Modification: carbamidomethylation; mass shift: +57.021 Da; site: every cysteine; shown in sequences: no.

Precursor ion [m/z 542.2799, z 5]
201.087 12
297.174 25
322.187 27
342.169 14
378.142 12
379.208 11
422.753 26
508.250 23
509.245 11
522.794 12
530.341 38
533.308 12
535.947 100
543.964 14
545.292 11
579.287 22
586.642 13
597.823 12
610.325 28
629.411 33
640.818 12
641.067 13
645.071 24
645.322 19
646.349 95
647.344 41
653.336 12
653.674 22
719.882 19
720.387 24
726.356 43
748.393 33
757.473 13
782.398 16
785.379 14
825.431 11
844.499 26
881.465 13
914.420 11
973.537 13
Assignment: LQHELEEAEERADIAESQVNKLR (50%); alternatively IQHELEEAEERADIAESQVNKLR (50%)
Mass alone cannot separate the I and L versions.
Measured neutral mass: 2706.363 Da
Identified fragments for the first candidate:
201.087 12 ?
297.174 25 ?
322.187 27 ?
342.169 14 ?
378.142 12 ?
379.208 11 b3
422.753 26 y7 2+
508.250 23 b4
509.245 11 ?
522.794 12 y9 2+
530.341 38 y4
533.308 12 ?
535.947 100 ?
543.964 14 ?
545.292 11 ?
579.287 22 ?
586.642 13 y15 3+
597.823 12 ?
610.325 28 y16 3+
629.411 33 y5
640.818 12 ?
641.067 13 ?
645.071 24 ?
645.322 19 ?
646.349 95 ?
647.344 41 ?
653.336 12 y17 3+
653.674 22 y17 3+ 13C
719.882 19 ?
720.387 24 ?
726.356 43 ?
748.393 33 ?
757.473 13 y6
782.398 16 ?
785.379 14 ?
825.431 11 ?
844.499 26 y7
881.465 13 ?
914.420 11 ?
973.537 13 y8

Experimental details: The sample was taken from Homo sapiens. Sample conditions: material: cell-derived xenograft tumor; extract: HA-agarose immunoprecipitate, tryptic digest. For digestion, trypsin was used. Measured on Q Exactive HF (HCD).